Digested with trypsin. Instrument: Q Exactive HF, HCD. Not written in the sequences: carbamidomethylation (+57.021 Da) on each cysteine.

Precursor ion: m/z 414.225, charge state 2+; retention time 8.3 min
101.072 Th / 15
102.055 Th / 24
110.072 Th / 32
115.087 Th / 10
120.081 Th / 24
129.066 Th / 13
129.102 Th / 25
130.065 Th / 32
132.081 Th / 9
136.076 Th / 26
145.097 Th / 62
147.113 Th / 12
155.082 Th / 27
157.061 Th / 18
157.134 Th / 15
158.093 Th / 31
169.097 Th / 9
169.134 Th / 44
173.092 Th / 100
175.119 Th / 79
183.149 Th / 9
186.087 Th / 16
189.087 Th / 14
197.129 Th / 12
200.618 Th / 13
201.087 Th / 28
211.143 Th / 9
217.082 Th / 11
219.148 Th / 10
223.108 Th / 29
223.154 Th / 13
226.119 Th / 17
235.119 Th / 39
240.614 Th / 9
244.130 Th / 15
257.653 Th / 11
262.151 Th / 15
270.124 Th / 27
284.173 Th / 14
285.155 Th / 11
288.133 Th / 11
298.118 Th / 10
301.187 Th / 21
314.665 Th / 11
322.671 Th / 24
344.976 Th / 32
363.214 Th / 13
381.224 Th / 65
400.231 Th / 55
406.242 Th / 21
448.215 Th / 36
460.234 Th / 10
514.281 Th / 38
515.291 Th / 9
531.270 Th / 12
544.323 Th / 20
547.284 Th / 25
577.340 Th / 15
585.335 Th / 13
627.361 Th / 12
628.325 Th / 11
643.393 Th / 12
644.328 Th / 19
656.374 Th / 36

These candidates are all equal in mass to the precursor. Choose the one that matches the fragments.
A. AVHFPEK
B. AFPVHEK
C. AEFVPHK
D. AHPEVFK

Candidate C.

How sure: 0.90
Peaks accounted for:
* 102.06 = imm(E)
* 110.07 = imm(H)
* 120.08 = imm(F)
* 129.10 = y1-18
* 147.11 = y1
* 173.09 = a2
* 201.09 = b2
* 284.17 = y2
* 363.21 = y3-18
* 381.22 = y3
* 627.36 = y5